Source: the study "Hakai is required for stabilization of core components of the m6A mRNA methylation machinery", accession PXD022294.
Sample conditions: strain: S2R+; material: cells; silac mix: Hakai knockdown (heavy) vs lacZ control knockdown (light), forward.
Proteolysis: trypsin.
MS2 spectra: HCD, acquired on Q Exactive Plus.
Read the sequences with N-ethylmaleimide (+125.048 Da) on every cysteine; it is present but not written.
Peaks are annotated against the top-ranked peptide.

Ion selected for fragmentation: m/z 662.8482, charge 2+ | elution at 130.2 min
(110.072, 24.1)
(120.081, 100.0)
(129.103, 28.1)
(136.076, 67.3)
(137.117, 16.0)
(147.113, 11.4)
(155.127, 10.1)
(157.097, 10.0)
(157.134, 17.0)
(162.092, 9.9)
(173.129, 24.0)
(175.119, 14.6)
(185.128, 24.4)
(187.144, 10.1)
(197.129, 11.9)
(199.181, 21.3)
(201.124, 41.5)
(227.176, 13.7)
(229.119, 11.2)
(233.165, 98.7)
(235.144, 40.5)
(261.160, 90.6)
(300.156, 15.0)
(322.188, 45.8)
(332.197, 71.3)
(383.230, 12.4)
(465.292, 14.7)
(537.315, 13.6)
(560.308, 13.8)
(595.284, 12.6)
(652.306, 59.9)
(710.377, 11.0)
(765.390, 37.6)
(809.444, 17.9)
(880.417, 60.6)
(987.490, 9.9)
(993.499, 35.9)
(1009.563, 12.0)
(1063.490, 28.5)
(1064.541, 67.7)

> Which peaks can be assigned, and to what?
[(175.119, "y1+ +R"), (322.188, "y2+ +F"), (595.284, "y5+ +GTN[Deamidated]"), (652.306, "y6+ +G"), (765.390, "y7+ +L"), (880.417, "y8+ +D"), (993.499, "y9+ +L"), (1064.541, "y10+ +A"), (261.160, "b2+ +FL"), (332.197, "b3+ +A"), (560.308, "b5+ +LD"), (233.165, "a2+"), (157.134, "internal LA-CO"), (185.128, "internal LA"), (201.124, "internal LD-CO"), (229.119, "internal LD"), (300.156, "internal ALD"), (120.081, "imm F")]

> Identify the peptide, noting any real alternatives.
FLALDLGGTN[Deamidated]FR (near certain)

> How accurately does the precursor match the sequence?
The error is -0.3 ppm, given a calculated m/z of 662.8484.

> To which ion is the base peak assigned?
m/z 120.081 corresponds to imm F, i.e. the immonium ion of phenylalanine.